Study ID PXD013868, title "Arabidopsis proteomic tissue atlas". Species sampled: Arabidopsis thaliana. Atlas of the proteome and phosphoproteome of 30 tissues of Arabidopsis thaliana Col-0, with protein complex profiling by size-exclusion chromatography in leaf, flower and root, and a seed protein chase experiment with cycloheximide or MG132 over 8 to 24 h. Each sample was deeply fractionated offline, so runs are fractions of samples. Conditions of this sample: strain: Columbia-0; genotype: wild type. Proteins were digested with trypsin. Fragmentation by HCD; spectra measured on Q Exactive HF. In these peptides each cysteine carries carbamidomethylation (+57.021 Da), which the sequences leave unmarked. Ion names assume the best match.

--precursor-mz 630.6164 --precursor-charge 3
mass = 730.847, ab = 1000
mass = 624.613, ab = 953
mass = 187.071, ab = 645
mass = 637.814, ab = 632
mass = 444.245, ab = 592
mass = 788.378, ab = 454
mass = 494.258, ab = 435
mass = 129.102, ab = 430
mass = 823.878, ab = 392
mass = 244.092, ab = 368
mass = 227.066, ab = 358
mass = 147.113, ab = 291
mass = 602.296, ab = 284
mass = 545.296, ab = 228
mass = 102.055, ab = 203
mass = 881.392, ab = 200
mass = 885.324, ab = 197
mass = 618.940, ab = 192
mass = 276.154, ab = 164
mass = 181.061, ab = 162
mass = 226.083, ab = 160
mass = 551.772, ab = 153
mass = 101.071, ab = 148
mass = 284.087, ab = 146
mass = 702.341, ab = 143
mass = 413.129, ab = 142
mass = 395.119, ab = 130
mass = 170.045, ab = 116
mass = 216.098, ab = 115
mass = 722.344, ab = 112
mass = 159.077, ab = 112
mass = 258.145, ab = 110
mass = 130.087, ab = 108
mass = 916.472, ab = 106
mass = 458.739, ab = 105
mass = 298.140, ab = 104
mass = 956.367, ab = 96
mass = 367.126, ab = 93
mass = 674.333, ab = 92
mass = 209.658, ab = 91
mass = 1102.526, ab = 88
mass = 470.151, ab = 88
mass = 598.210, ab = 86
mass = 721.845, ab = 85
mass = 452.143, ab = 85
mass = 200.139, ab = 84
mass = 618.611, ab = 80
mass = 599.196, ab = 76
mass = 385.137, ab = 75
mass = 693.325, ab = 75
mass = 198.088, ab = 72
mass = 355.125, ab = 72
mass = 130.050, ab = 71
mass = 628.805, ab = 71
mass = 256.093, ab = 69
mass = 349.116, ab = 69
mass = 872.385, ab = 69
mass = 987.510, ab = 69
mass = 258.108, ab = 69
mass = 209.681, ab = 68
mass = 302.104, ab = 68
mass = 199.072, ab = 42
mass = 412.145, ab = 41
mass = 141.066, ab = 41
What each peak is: 147.11: y1 +K | 276.15: y2 +E | 444.25: y4 +PA | 545.30: y5 +T | 674.33: y6 +E | 788.38: y7 +N | 916.47: y8 +K | 458.74: y8++ | 987.51: y9 +A | 494.26: y9++ | 551.77: y10++ +D | 602.30: y11++ +T | 637.81: y12++ +A | 702.34: y13++ +E | 730.85: y14++ +G | 823.88: y16++ +GE | 881.39: y17++ +D | 244.09: b2 +QD | 129.10: y1-H2O | 130.09: y1-NH3 | 258.15: y2-H2O | 628.81: y12-H2O++ | 693.33: y13-H2O++ | 721.85: y14-H2O++ | 226.08: b2-H2O | 227.07: b2-NH3 | 284.09: b3-NH3 | 412.15: b4-H2O | 413.13: b4-NH3 | 470.15: b5-NH3 | 598.21: b6-H2O | 599.20: b6-NH3 | 885.32: b9-H2O | 956.37: b10-H2O | 101.07: a1 | 216.10: a2 | 624.61: precursor-H2O+++ | 159.08: internal-GE-CO | 187.07: internal-GE | 200.14: internal-AK | 258.11: internal-GEA | 298.14: internal-PAE | 102.06: Imm-E | 722.34: y14-H2O++ M+1
Sequence: QDGEGEATDAKNETPAEK [99%]
Mods: none | Bonds covered: 15 of 17 | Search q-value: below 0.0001 | Observed mass: 1888.827 Da